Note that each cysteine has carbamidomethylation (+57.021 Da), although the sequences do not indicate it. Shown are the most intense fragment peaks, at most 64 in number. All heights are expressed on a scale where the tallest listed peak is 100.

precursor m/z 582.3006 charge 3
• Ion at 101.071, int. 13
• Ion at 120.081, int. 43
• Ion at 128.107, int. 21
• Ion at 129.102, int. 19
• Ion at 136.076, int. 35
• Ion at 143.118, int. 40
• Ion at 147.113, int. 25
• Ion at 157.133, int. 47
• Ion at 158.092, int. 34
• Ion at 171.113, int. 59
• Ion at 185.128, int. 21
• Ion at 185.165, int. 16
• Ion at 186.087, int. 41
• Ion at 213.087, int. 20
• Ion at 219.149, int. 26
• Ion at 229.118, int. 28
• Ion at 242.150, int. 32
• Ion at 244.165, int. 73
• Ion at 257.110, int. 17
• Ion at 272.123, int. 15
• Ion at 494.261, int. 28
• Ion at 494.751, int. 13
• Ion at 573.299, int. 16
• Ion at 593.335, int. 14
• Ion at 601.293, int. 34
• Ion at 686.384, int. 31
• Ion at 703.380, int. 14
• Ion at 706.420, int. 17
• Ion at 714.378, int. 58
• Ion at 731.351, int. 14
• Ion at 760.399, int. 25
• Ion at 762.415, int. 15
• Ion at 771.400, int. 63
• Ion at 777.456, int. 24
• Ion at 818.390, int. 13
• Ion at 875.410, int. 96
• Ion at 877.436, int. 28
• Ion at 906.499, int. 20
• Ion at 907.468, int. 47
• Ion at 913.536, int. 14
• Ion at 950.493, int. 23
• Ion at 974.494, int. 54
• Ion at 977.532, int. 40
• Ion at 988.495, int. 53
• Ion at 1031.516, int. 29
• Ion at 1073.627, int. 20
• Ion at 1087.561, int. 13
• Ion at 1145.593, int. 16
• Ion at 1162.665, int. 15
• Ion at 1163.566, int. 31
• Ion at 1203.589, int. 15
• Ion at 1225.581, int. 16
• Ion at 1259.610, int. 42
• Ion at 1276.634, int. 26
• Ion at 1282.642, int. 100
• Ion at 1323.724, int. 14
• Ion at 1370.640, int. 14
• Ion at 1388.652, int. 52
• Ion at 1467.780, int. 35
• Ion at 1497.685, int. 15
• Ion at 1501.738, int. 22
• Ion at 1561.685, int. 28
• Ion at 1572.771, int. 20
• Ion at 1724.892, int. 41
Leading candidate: SDRELLGPDNQYLPK
Probability: 99%
Elemental formula: C76H121N21O26
Theoretical neutral mass: 1743.8792 Da
Precursor error: +0.5 ppm
Share of listed intensity explained: 31%
Backbone bonds with an ion: 9 of 14
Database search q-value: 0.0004
Order taken from the database: S1-L5, N10-Q11
Peak labels:
ion	m/z
Q immonium	101.071
y1-18	129.102
Y immonium	136.076
y1	147.113
y2	244.165
a5	573.299
b5	601.293
a6	686.384
b6	714.378
y6	762.415
b7	771.400
y7	877.436
y8	974.494
y9	1031.516
b11	1225.581
b12-18	1370.640
b12	1388.652
b13	1501.738

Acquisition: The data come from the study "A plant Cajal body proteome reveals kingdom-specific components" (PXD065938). Source organism: Nicotiana benthamiana. Experimental condition: material: leaf nuclear fractions and isolated Cajal bodies; extract: fluorescence-activated sorted nuclei and particles, crosslink reversed; method: label-free, Orbitrap Exploris 480, top20 HCD; pooled peak list. Proteolytic enzyme: trypsin. Fragments with a clear isotope pattern were recalculated as singly charged ions.